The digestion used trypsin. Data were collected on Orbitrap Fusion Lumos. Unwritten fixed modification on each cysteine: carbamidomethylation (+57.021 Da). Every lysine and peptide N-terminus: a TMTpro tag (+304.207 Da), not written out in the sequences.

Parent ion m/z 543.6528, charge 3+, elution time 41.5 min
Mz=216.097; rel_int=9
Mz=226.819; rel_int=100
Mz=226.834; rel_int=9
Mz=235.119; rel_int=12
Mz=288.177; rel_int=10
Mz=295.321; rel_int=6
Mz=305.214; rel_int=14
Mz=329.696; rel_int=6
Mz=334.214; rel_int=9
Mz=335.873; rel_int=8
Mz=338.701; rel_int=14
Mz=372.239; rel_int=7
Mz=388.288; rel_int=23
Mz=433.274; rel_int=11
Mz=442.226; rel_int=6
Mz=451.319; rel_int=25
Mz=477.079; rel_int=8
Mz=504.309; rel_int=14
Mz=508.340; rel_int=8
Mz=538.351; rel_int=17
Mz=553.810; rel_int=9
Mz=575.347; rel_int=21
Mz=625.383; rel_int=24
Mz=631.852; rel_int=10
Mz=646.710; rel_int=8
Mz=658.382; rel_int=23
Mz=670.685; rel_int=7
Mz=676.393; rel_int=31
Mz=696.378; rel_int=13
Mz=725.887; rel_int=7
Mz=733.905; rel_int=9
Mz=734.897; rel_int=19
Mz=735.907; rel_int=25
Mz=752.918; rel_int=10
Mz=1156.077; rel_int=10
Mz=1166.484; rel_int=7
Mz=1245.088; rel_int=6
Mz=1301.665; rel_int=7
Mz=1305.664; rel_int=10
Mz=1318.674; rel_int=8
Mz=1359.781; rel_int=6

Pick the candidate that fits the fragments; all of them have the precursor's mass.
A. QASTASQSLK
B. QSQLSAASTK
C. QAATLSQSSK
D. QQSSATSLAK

C. b and y ions matched: 3 for A, 2 for B, 7 for C and 2 for D.

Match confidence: almost certain
Peak labels:
451.319,y(1)
538.351,y(2)
625.383,y(3)
433.274,b(1)
504.309,b(2)
575.347,b(3)
676.393,b(4)
658.382,b(4)-18
305.214,whole tag